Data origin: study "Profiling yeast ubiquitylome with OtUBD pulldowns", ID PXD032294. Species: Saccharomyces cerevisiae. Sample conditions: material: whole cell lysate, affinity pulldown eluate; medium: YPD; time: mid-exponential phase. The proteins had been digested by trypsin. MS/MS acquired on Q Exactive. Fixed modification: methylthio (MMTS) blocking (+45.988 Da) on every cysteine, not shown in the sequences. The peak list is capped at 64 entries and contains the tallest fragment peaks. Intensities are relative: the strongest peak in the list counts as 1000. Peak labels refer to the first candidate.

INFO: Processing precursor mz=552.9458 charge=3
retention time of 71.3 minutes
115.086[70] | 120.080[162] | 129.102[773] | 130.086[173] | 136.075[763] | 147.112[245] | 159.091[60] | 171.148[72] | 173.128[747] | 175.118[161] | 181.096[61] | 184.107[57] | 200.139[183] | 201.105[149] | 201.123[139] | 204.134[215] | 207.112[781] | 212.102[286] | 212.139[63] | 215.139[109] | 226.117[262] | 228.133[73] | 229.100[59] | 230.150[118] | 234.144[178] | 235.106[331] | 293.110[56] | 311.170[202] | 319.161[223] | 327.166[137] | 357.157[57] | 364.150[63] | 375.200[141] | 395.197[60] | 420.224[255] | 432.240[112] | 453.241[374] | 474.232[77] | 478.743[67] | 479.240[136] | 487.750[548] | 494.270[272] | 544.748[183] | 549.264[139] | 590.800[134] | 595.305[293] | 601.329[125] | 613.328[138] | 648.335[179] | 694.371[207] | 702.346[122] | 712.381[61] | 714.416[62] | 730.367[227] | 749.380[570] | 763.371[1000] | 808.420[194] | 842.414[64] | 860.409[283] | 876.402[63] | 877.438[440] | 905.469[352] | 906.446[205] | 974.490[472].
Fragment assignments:
136.075	immonium Y
175.118	y1+
207.112	a2+
235.106	b2+
364.150	b3+
494.270	y4+
590.800	y11++
763.371	y7+
Leading candidate: AYELTSTKPGDVGYR (prob. 99%)
Monoisotopic mass: 1655.8155 Da | Explained intensity: 24% | Protein match: Protein NUD1 (NUD1, P32336) | Protein's organism: Saccharomyces cerevisiae | Observed mass: 1655.816 Da | Order not fixed by the main ion series: A1-Y2, T5-K8, P9-D11, V12-Y14